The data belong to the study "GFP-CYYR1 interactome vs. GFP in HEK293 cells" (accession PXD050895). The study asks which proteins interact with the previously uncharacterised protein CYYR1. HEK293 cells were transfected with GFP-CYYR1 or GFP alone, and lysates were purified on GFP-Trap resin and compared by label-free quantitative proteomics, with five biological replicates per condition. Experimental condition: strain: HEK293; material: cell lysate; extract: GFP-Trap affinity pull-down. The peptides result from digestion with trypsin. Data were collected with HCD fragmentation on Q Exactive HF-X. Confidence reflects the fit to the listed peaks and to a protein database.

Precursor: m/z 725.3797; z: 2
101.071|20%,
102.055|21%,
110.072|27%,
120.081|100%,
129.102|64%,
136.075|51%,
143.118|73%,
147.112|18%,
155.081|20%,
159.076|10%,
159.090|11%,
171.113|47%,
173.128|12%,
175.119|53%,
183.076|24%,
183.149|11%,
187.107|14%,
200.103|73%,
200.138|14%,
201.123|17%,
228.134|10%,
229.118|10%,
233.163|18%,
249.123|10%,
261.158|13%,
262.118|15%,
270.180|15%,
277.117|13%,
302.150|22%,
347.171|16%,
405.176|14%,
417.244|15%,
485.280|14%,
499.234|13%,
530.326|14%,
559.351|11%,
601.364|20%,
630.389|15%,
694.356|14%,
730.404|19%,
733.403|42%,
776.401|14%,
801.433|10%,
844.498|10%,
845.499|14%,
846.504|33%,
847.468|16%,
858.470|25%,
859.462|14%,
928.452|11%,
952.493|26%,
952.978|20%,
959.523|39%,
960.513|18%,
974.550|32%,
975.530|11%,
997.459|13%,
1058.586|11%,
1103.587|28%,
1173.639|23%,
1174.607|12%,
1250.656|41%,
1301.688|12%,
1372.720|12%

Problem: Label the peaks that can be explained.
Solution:
y1 175.119
y5 559.351
y6 630.389
y7 733.403
y9 974.550
y10 1103.587
y11 1250.656
b2 200.103
b3 347.171
b2-NH3 183.076
int. QFE 405.176
immonium Q 101.071
immonium E 102.055
immonium F 120.081

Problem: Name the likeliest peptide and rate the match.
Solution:
- AQFEQLCASLLAR: 99%

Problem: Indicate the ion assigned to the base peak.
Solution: At m/z 120.081 the ion is immonium F, which denotes the immonium ion of phenylalanine.

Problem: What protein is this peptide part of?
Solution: Heat shock 70 kDa protein 4L (HSPA4L, O95757), residues 304 to 316.